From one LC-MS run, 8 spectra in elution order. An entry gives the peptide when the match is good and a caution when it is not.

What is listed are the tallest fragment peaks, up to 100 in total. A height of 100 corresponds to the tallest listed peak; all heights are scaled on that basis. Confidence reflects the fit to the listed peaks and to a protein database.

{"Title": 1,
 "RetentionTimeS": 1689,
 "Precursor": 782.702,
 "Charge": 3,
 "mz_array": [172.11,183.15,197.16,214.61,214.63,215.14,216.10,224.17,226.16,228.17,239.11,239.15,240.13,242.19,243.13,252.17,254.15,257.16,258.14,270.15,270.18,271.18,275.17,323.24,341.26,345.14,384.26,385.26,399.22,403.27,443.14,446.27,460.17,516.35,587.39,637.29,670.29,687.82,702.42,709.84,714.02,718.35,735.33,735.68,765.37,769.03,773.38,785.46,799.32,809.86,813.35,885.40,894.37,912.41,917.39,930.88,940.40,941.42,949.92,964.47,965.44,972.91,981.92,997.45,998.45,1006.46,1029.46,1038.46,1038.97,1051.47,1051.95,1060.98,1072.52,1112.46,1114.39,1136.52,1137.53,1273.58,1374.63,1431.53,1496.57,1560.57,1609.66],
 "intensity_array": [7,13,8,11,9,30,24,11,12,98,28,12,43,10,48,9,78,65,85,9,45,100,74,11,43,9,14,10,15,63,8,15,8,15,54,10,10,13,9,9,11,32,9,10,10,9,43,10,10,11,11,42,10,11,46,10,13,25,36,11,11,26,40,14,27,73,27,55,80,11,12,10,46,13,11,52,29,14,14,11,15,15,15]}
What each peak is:
275.17: y2
403.27: y3
516.35: y4
587.39: y5
702.42: y6
964.47: y8
1136.52: y10
1273.58: y11
637.29: y11(2+)
1374.63: y12
687.82: y12(2+)
809.86: y14(2+)
917.39: y16(2+)
981.92: y17(2+)
1038.46: y18(2+)
271.18: b2
384.26: b3
257.16: b4(2+)
258.14: y2-NH3
1072.52: y10-CH4SO
885.40: y16-CH4SO(2+)
949.92: y17-CH4SO(2+)
972.91: y17-H2O(2+)
1006.46: y18-CH4SO(2+)
1029.46: y18-H2O(2+)
254.15: b2-NH3
215.14: internal LE-CO
216.10: internal SQ
239.11: internal TH
242.19: internal LK
243.13: internal LE
345.14: internal ESQ
1038.97: y18(2+) M+1
Assignment: VK[Carbamyl]LESQEDTHGDDM[Oxidation]DALKQK
P(correct): 0.90
Bond coverage: 13 of 19

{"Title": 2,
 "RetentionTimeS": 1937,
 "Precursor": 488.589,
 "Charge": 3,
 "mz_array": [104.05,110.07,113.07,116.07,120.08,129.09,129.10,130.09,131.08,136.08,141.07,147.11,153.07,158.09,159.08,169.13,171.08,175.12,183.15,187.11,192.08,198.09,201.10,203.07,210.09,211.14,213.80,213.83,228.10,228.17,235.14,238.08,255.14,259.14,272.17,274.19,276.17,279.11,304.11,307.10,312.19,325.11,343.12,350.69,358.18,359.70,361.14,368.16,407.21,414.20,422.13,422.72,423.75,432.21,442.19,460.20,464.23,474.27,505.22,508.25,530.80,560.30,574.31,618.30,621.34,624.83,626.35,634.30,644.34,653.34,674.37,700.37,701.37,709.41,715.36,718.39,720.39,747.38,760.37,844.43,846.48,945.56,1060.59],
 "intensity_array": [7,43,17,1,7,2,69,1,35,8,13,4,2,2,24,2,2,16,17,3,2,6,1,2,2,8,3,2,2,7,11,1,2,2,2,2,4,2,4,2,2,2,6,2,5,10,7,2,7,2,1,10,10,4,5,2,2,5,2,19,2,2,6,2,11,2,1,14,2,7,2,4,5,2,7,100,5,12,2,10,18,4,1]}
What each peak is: none
Assignment: no peptide assigned

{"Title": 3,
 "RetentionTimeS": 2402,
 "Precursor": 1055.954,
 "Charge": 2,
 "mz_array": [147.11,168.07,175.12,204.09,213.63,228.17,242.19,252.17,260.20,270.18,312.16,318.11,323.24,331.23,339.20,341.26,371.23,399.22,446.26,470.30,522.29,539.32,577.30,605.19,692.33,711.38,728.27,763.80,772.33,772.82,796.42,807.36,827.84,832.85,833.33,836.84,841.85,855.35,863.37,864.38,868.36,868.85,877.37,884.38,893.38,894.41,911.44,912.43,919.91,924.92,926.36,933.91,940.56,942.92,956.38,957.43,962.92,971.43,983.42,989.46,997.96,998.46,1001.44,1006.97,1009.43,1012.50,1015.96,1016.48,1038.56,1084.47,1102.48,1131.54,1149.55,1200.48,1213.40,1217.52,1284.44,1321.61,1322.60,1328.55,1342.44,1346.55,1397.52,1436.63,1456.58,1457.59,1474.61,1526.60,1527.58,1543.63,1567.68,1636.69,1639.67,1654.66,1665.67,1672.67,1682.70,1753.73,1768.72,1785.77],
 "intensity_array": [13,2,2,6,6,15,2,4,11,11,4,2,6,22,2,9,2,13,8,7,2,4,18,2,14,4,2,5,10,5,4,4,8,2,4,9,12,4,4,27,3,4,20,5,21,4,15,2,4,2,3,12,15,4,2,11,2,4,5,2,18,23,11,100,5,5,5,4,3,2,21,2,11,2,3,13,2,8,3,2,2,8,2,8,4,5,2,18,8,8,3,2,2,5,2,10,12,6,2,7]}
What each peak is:
147.11: y1
260.20: y2
331.23: y3
446.26: y4
577.30: y5
692.33: y6
807.36: y7
864.38: y8
1001.44: y9
1102.48: y10
1217.52: y11
1346.55: y12
1474.61: y13
228.17: b2
341.26: b3
470.30: b4
894.41: b7
1009.43: b8
1665.67: b14
833.33: b14(2+)
926.36: b16(2+)
242.19: y2-H2O
983.42: y9-H2O
1084.47: y10-H2O
1200.48: y11-NH3
1328.55: y12-H2O
1457.59: y13-NH3
1543.63: y14-H3PO4
1672.67: y15-H3PO4
836.84: y15-H3PO4(2+)
1785.77: y16-H3PO4
893.38: y16-H3PO4(2+)
957.43: y17-H3PO4(2+)
323.24: b3-H2O
539.32: b5-H3PO4
796.42: b7-H3PO4
877.37: b7-NH3
911.44: b8-H3PO4
1012.50: b9-H3PO4
1149.55: b10-H3PO4
1321.61: b12-H3PO4
1436.63: b13-H3PO4
1567.68: b14-H3PO4
1682.70: b15-H3PO4
841.85: b15-H3PO4(2+)
1753.73: b16-H3PO4
933.91: b17-H3PO4(2+)
1006.97: parent-H3PO4(2+)
318.11: internal MDA
371.23: internal KLE
Assignment: VKLES[Phospho]QEDTHGDDMDALK
P(correct): 0.99
Bond coverage: 16 of 17

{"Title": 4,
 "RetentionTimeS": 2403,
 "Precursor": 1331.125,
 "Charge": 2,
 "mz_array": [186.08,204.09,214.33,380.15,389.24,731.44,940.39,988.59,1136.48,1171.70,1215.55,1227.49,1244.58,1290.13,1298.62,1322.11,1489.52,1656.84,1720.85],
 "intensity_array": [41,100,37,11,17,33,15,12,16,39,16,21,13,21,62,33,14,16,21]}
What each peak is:
389.24: y3
731.44: y6
1171.70: y10
1720.85: y15
940.39: b8
1227.49: b11
1489.52: b13
1136.48: b20(2+)
1656.84: y15-CH4SO
1298.62: parent-CH4SO(2+)
1322.11: parent-NH3(2+)
Assignment: LESQEDTHGDDM[Oxidation]DALKQKVDELK via the M+1 peak
P(correct): 0.60

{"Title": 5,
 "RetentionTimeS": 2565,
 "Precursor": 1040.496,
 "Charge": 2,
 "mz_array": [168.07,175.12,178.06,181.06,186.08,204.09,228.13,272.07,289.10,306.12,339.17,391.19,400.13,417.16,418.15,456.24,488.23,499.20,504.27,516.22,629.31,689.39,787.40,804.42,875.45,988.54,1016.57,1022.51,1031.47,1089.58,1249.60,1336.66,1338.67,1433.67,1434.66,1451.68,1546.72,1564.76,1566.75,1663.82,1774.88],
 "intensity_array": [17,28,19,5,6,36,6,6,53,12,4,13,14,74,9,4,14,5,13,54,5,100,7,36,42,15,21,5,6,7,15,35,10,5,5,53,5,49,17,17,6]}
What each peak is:
175.12: y1
391.19: y3
504.27: y4
689.39: y6
804.42: y7
875.45: y8
988.54: y9
1089.58: y10
1249.60: y11
1336.66: y12
1451.68: y13
1564.76: y14
1663.82: y15
289.10: b2
417.16: b3
516.22: b4
629.31: b5
787.40: y7-NH3
1433.67: y13-H2O
1434.66: y13-NH3
1774.88: y16-NH3
272.07: b2-NH3
400.13: b3-NH3
499.20: b4-NH3
488.23: a4
228.13: internal QV
Assignment: C[Carbamidomethyl]QQVIDSC[Carbamidomethyl]TIAN[Deamidated]GKITDR
P(correct): 0.98
Bond coverage: 14 of 17

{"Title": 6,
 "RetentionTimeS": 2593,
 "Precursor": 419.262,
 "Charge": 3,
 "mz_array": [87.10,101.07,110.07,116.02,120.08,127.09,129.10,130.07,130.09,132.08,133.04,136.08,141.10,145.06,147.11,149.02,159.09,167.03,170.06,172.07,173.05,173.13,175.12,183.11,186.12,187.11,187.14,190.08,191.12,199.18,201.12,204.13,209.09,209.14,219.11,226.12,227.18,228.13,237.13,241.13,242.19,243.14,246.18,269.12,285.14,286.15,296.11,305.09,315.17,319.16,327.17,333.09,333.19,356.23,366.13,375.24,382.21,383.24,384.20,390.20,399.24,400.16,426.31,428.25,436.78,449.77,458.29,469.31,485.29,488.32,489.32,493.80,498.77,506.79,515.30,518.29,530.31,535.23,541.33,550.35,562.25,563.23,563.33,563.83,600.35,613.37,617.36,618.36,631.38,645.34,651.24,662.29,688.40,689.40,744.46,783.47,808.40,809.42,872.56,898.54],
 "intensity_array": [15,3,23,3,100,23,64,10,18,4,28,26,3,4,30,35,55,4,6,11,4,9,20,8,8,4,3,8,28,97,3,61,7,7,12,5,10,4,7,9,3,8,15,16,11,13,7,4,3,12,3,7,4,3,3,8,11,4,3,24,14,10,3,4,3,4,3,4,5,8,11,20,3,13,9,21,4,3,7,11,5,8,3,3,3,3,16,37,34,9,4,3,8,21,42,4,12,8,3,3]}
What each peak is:
147.11: y1
204.13: y2
319.16: y3
390.20: y4
518.29: y5
631.38: y6
744.46: y7
872.56: y8
436.78: y8(2+)
493.80: y9(2+)
550.35: y10(2+)
469.31: b8(2+)
130.09: y1-NH3
186.12: y2-H2O
187.11: y2-NH3
613.37: y6-H2O
485.29: y9-NH3(2+)
129.10: a1
242.19: a2
356.23: a3
315.17: internal KAD
426.31: internal LLKA
428.25: internal LKAD
Assignment: [Carbamyl]-LINKLLKADGK
P(correct): 0.70
Competing matches: LINK[Carbamyl]LLKADGK (confidence 0.15)
The site of the modification is ambiguous.

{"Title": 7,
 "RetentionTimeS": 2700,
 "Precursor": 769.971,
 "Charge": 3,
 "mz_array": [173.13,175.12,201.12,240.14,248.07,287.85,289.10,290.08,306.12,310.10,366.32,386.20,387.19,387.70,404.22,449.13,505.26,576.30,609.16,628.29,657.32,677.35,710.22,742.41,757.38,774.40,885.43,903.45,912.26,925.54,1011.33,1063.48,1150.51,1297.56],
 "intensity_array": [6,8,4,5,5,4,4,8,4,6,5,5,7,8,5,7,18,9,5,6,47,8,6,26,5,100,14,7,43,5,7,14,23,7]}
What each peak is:
404.22: y3
505.26: y4
576.30: y5
677.35: y6
774.40: y7
387.70: y7(2+)
903.45: y8
1063.48: y9
1150.51: y10
1297.56: y11
289.10: b3
449.13: b4
609.16: b5
710.22: b6
912.26: b8
1011.33: b9
386.20: y3-H2O
387.19: y3-NH3
757.38: y7-NH3
885.43: y8-H2O
248.07: internal SC[Carbamidomethyl]
290.08: internal C[Carbamidomethyl]E
Assignment: C[Propionamide]GGC[Carbamidomethyl]C[Carbamidomethyl]TSDVFSC[Carbamidomethyl]EPTATQEK
P(correct): 0.70

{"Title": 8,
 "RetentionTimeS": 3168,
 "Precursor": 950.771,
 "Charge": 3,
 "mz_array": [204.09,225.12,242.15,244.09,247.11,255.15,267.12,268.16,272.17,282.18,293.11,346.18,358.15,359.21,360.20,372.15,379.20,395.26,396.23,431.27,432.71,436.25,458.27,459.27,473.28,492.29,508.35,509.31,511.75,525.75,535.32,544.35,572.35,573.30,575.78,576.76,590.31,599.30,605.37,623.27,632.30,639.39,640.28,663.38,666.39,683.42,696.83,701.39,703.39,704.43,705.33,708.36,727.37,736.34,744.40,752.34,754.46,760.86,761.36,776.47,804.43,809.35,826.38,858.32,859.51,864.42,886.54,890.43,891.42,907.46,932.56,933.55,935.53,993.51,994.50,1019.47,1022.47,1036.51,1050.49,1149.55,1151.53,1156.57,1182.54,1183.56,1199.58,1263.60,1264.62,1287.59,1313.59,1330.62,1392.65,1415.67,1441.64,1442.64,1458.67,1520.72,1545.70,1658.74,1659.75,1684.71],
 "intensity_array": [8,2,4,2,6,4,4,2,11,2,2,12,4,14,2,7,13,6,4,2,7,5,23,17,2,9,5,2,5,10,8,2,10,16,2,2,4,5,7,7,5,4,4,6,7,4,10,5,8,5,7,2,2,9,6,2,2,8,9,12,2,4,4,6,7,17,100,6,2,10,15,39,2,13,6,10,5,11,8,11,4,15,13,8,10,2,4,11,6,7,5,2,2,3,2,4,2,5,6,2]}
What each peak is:
272.17: y2
359.21: y3
458.27: y4
573.30: y5
744.40: y6
907.46: y7
1036.51: y8
1199.58: y9
1330.62: y10
1458.67: y11
242.15: b2
379.20: b3
599.30: b5
736.34: b6
864.42: b7
432.71: b7(2+)
1050.49: b8
525.75: b8(2+)
1149.55: b9
1263.60: b10
632.30: b10(2+)
1392.65: b11
696.83: b11(2+)
1520.72: b12
760.86: b12(2+)
826.38: b13(2+)
255.15: y2-NH3
727.37: y6-NH3
890.43: y7-NH3
1019.47: y8-NH3
1182.54: y9-NH3
1313.59: y10-NH3
1441.64: y11-NH3
1684.71: y13-NH3
225.12: b2-NH3
752.34: b12-NH3(2+)
708.36: a6
358.15: internal HGY
372.15: internal NEQ
761.36: b12(2+) M+1
1442.64: y11-NH3 M+1
Assignment: IQHGYHQWVNEQMYEYK[Carbamyl]DVSPR
P(correct): 0.90
Bond coverage: 18 of 21

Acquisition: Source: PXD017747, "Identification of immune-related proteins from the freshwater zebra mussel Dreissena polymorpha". Species: Dreissena polymorpha. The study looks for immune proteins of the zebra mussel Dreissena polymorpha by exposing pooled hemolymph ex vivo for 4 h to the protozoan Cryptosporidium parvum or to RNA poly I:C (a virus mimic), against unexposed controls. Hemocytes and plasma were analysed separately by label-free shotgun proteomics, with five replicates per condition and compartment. The protease used was trypsin. The data come from Q Exactive HF.